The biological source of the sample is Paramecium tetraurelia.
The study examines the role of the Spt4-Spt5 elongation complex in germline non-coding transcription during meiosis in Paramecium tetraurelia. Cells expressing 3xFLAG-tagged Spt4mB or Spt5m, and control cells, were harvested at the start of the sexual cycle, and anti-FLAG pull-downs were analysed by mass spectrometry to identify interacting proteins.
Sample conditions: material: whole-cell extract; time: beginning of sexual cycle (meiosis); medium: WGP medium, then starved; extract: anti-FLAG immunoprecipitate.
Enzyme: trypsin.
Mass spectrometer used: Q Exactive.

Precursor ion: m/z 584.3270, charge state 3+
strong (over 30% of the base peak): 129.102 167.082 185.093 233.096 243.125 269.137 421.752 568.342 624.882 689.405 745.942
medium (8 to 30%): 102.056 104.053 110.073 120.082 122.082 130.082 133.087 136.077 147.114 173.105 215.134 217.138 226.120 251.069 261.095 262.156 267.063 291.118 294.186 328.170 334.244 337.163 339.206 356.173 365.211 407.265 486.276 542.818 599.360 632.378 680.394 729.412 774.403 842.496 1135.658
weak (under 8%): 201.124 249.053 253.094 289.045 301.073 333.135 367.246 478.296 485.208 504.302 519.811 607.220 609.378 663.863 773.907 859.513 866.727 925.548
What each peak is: y9++ 568.342; y11++ 689.405; y12++ 745.942; y10++ 624.882; y1-H2O 129.102; a2 233.096; imm(F) 120.082; y2 294.186; y1 147.114; y5 632.378; a1 102.056; b2 261.095; y9 1135.658; y11-H2O++ 680.394; y3 407.265; imm(M) 104.053; imm(H) 110.073; int. PQLF 486.276; b12++ 729.412; int. PQL 339.206; int. PQ 226.120; b4-H2O 485.208; int. PLR 367.246; int. PLRH 504.302; y7 925.548; b11-H2O++ 663.863; y8++ 519.811
Top hit: EMIELPLRHPQLFK (0.99)
Modified residues: none; Calculated mass: 1749.9600 Da; Precursor mass error: -0.5 ppm; Backbone bonds with an ion: 10 of 13; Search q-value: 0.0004; Measured neutral mass: 1749.959 Da; Order not fixed by the main ion series: E1-M2, R8-H9, P10-Q11